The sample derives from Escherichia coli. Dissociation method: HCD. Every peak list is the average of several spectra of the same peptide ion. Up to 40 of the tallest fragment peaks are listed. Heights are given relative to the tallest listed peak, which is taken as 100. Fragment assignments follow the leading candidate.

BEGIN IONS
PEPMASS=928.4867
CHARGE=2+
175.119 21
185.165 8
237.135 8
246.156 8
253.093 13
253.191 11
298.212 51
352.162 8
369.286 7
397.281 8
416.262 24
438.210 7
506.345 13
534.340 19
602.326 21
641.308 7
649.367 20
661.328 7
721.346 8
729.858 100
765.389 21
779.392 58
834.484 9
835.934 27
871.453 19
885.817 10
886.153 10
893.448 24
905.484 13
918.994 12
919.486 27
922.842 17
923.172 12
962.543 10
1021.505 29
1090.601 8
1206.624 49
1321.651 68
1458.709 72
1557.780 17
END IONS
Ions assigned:
| m/z | ion |
|---|---|
| 175.119 | y1 |
| 246.156 | y2 |
| 416.262 | y4 |
| 602.326 | y6 |
| 765.389 | y7 |
| 893.448 | y8 |
| 1021.505 | y9 |
| 298.212 | b3 |
| 397.281 | b4 |
| 534.340 | b5 |
| 649.367 | b6 |
| 721.346 | y12-18^2 |
| 369.286 | a4 |
| 506.345 | a5 |
| 919.486 | precursor-18^2 |
| 352.162 | internal VHD |
Sequences that fit:
1) IAIVHDK[+58.0055]QQYGEGLAR: 99%
PTMs: carboxymethylation on K7
Molecular formula: C81H130N24O26
Source protein: Leu/Ile/Val-binding protein (livJ, P0AD96)